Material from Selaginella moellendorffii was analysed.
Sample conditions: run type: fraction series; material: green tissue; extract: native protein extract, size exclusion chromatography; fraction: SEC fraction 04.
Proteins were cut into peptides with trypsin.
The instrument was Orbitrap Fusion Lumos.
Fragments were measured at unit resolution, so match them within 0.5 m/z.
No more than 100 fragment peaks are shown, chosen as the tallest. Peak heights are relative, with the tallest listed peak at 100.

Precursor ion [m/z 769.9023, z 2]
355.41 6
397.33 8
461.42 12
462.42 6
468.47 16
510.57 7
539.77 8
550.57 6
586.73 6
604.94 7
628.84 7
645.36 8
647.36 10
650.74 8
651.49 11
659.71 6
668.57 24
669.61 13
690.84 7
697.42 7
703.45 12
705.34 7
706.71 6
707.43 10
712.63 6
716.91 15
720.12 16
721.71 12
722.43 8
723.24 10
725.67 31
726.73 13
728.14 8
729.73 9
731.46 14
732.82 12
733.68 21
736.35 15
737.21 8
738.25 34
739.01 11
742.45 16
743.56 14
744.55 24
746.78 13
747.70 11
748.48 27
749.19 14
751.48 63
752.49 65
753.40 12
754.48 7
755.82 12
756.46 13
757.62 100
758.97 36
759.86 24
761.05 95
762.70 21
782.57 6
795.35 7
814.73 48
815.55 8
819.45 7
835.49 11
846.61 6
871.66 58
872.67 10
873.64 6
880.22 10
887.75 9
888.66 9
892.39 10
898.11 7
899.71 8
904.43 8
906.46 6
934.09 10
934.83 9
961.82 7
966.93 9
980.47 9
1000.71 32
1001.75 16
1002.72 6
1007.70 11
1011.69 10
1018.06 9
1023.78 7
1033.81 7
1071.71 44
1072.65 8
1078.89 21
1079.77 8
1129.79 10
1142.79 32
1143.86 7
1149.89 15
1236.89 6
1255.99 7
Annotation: 757.62 y7 | 761.05 prec-H2O^2+ | 871.66 y9 | 814.73 y8 | 1071.71 y11 | 1142.79 y12 | 1000.71 y10 | 725.67 b8 | 668.57 b7 | 1078.89 b12 | 1001.75 y10 M+1 | 468.47 b5 | 1149.89 b13 | 669.61 b7 M+1 | 461.42 y4 | 1007.70 b11 | 872.67 y9 M+1 | 397.33 b4 | 815.55 y8 M+1 | 1079.77 b12 M+1 | 1072.65 y11 M+1 | 1255.99 y13 | 1143.86 y12 M+1 | 782.57 b9 | 1236.89 b14
Best candidate: SPVIAAEGGPQAASQR
P(correct): 99%
Formula: C64H107N21O23
Theoretical neutral mass: 1537.7849 Da
Error: +3.4 ppm
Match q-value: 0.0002
Measured neutral mass: 1537.790 Da
Order not shown by the fragments: S1-V3, P10-Q11, Q15-R16